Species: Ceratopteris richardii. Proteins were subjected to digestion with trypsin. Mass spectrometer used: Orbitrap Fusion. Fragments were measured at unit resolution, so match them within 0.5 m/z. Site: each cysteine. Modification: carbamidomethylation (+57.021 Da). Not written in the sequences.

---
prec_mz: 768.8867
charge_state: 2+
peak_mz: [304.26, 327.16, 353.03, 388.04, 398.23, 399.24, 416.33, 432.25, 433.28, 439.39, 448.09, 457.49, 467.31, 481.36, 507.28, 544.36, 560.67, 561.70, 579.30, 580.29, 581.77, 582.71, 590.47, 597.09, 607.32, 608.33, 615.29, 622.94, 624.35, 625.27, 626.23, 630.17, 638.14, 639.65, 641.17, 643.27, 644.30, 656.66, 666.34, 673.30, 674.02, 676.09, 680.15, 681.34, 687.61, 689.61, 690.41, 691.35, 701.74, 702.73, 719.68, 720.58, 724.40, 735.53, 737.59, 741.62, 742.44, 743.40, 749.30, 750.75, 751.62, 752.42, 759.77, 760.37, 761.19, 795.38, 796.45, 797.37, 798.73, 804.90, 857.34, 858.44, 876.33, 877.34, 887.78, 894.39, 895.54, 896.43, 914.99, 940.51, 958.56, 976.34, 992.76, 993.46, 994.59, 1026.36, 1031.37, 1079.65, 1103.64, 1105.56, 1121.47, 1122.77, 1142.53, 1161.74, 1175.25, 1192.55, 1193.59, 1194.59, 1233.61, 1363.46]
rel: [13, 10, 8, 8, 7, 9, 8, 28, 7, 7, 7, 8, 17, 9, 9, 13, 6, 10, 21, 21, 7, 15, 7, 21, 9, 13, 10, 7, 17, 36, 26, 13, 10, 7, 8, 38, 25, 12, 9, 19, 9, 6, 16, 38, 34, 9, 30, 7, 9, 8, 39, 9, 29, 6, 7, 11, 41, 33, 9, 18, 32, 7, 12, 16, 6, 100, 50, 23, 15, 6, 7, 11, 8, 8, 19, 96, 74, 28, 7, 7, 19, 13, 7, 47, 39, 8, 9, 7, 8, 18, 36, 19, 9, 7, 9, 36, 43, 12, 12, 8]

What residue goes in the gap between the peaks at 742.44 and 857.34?
The gap comes to 114.90. The residue that fits is aspartate (D), residue mass 115.03.

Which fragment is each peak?
304.26  y2 +ER
432.25  y3 +Q
579.30  y4 +F
680.15  y5 +T
795.38  y6 +D
894.39  y7 +V
993.46  y8 +V
1121.47  y9 +Q
1192.55  y10 +A
416.33  b5
544.36  b6 +Q
643.27  b7 +V
742.44  b8 +V
857.34  b9 +D
958.56  b10 +T
1105.56  b11 +F
1233.61  b12 +Q
876.33  y7-H2O
877.34  y7-NH3
327.16  b4-H2O
398.23  b5-H2O
625.27  b7-H2O
724.40  b8-H2O
940.51  b10-H2O
615.29  a7
759.77  prec-H2O++
433.28  y3 13C
796.45  y6 13C

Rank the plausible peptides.
ASSVAQVVDTFQER, 99%